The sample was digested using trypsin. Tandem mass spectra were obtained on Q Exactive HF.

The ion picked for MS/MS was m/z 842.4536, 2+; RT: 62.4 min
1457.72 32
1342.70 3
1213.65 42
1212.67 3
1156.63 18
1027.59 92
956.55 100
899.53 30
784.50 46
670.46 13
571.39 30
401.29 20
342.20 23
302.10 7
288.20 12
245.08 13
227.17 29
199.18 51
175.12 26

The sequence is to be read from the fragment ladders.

The precursor sits at m/z 842.4536 with charge 2+, so the neutral mass is 1682.893 Da.

y ions read from the C-terminal end; the starting point is water plus a proton (19.018):
y1 175.12: +156.10 = R
y2 288.20: +113.08 = L/I
y3 401.29: +113.09 = L/I
y5 571.39: +170.10 = a gap (could be A + V, or G + L/I, in either order)
y6 670.46: +99.07 = V
y7 784.50: +114.04 = N
y8 899.53: +115.03 = D
y9 956.55: +57.02 = G
y10 1027.59: +71.04 = A
y11 1156.63: +129.04 = E
y 1342.70: +186.07 = a gap (could be W, or A + D, or E + G, in either order)
y 1457.72: +115.02 = D
How far from the last y ion to MH+? 226.18 = tentatively L/I + L/I

b ions: N-terminus first, starting mass one proton (1.007):
b2 227.17: +226.16 = tentatively L/I + L/I
b3 342.20: +115.03 = D

Putting the steps together: [226.16]D[186.07]EAGDNV[170.10]LLR. This is not a full sequence. Read L as L or I.

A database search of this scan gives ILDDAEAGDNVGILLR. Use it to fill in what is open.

IL weighs 226.168, for the gap of 226.16.
DA weighs 186.064, for the gap of 186.07.
GI weighs 170.106, for the gap of 170.10.
The peptide's calculated mass is 1682.884 Da.

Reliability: 99%
Fragment annotation: 175.12 = y1; 199.18 = a2; 227.17 = b2; 288.20 = y2; 302.10 = internal DDA; 342.20 = b3; 401.29 = y3; 571.39 = y5; 670.46 = y6; 784.50 = y7; 899.53 = y8; 956.55 = y9; 1027.59 = y10; 1156.63 = y11; 1342.70 = y13; 1457.72 = y14